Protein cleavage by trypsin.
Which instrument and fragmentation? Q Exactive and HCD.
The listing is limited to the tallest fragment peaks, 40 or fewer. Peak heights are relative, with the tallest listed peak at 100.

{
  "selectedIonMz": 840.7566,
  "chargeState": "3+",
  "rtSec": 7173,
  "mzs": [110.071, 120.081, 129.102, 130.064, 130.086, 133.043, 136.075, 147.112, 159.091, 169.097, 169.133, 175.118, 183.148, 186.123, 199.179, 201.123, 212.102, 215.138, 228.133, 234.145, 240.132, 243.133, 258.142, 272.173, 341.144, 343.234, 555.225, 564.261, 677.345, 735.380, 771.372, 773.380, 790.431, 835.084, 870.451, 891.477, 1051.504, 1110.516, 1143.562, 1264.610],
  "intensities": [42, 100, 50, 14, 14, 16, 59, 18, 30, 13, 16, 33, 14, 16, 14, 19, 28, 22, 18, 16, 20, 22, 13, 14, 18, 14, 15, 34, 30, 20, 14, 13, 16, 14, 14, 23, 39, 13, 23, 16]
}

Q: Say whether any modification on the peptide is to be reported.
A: Yes. What should be reported: carbamidomethylation on C15.

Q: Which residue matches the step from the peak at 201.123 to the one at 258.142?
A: It works out to 57.019, which fits glycine (G) (residue mass 57.021).

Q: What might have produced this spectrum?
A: LSGLPNEVDFAINVC[Carbamidomethyl]TLLSNESK
Confidence: 99%
Not ruled out: none

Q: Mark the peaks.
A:
120.081 immonium F
129.102 y1-H2O
1051.504 y9
564.261 y5
677.345 y6
212.102 internal-PN
1143.562 b11
891.477 y8
215.138 internal-TL
240.132 b3-H2O
201.123 b2
228.133 internal-IN
147.112 y1
341.144 internal-PNE
234.145 y2
790.431 y7
1264.610 y11
133.043 immonium C(cam)
835.084 precursor-NH3³⁺
130.086 y1-NH3
258.142 b3

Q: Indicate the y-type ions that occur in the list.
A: y1, y2, y5, y6, y7, y8, y9 and y11.

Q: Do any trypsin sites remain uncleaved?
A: Missed sites: 0.